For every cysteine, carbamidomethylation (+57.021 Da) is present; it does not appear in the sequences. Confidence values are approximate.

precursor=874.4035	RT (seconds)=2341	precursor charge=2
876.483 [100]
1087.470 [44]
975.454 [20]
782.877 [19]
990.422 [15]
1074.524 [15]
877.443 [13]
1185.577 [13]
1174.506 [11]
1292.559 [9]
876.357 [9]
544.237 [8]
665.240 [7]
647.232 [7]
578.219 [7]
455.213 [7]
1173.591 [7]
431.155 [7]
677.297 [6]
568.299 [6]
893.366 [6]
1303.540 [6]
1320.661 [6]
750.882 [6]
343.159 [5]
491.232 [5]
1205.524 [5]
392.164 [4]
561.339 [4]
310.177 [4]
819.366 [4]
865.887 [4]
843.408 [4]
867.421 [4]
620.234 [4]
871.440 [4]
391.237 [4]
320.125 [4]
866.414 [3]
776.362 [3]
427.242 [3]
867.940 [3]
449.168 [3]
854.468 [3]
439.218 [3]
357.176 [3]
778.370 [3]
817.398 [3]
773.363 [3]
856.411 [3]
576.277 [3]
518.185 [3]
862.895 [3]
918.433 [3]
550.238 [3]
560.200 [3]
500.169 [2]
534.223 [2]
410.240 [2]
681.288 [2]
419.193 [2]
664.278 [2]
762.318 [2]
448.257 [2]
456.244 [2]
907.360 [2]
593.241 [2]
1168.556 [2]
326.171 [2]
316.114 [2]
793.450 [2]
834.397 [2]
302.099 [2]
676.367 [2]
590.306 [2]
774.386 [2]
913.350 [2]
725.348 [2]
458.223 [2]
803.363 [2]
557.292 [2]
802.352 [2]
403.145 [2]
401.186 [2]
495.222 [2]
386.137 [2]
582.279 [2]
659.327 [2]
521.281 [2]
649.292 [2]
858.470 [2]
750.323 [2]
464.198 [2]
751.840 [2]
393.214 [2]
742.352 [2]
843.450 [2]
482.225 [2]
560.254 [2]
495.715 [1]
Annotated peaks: b3 343.159, b4-NH3 439.218, b4 456.244, y4 464.198, y5 593.241, y6 664.278, y14-NH3^2 751.840, parent-NH3^2 865.887, y8 907.360, y11 1205.524, y12 1292.559
Putative peptide: EVNISGLQNEAEDDSK
Certainty: 90%
Mods: none
Elemental formula: C70H114N20O32
Calculated mass: 1746.7908 Da
Precursor mass error: +0.9 ppm
Backbone bonds with an ion: 7 of 15
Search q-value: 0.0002
Taxon: Arabidopsis thaliana
Observed mass: 1746.792 Da
Stretches of unproven order: E1-N3, G6-Q8, N9-E10, D13-K16

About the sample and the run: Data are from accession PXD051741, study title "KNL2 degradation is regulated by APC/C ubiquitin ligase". Species sampled: Arabidopsis thaliana. GS-tagged KNL2 was affinity-purified on IgG magnetic beads from PSB-D cell extracts, separated by SDS-PAGE, and the gel lanes were sliced and digested in-gel with trypsin. Peptides were run on a C18 nanoLC coupled to a maXis plus UHR-QTOF with DDA and CID. Recorded for this sample: extract: IgG bead affinity purification, in-gel tryptic digest. The peptides come from proteins digested with trypsin. Instrument | maXis.